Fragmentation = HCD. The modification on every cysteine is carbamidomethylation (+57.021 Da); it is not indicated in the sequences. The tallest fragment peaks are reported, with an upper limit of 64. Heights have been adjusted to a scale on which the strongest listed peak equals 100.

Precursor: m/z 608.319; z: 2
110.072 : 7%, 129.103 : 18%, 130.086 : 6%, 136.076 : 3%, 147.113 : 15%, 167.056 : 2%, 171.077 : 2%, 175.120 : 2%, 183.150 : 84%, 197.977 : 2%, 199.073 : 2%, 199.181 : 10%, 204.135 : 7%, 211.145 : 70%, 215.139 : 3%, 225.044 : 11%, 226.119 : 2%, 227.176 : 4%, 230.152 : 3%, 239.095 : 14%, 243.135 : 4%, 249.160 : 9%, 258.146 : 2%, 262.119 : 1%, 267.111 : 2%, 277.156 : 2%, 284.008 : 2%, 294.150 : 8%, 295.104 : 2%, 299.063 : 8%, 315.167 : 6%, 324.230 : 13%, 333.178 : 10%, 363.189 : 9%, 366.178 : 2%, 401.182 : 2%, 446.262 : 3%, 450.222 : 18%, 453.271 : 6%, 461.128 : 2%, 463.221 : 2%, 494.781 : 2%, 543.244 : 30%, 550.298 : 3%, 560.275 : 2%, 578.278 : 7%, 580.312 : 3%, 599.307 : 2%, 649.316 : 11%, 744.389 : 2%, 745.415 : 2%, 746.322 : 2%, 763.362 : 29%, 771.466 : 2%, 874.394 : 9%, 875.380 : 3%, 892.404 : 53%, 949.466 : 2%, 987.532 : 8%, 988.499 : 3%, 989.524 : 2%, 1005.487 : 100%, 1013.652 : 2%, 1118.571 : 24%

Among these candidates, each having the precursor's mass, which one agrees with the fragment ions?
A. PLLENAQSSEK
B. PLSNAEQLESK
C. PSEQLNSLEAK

A, peptide PLLENAQSSEK.

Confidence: very strong, 99%
Peaks accounted for:
129.103	y1-H2O
130.086	y1-NH3
147.113	y1
183.150	a2
199.181	internal-LL-CO
211.145	b2
215.139	internal-LE-CO
227.176	internal-LL
243.135	internal-LE
258.146	y2-H2O
324.230	b3
363.189	y3
401.182	internal-NAQS
450.222	y4
453.271	b4
578.278	y5
599.307	p-H2O++
649.316	y6
763.362	y7
874.394	y8-H2O
875.380	y8-NH3
892.404	y8
1005.487	y9
1118.571	y10